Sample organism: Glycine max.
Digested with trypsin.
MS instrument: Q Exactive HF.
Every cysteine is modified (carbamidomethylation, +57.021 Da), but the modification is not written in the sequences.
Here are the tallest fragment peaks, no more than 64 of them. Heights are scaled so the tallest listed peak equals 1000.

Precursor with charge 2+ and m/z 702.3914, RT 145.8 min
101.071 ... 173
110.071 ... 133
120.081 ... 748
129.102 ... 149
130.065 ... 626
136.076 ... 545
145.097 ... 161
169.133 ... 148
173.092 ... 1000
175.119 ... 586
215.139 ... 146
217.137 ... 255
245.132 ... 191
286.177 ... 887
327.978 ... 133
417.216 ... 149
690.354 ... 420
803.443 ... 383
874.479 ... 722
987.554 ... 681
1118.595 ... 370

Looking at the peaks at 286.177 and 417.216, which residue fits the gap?
Spacing 131.039 -> methionine (M), residue mass 131.040.

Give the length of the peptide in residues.
Length: 12 residues.

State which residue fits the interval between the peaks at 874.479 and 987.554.
Between the peaks lies a gap of 113.075, matching leucine or isoleucine (L/I), for which the residue mass is 113.084.

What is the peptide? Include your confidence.
TALMLALCELLR - 0.99

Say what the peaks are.
145.097: a2; 173.092: b2; 175.119: y1; 217.137: int(LM-CO); 245.132: int(LM); 286.177: b3; 417.216: b4; 690.354: y5; 803.443: y6; 874.479: y7; 987.554: y8; 1118.595: y9

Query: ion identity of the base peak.
m/z 173.092 is labelled b2, which refers to the first 2 residues (TA), charge 1+.

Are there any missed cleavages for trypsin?
None.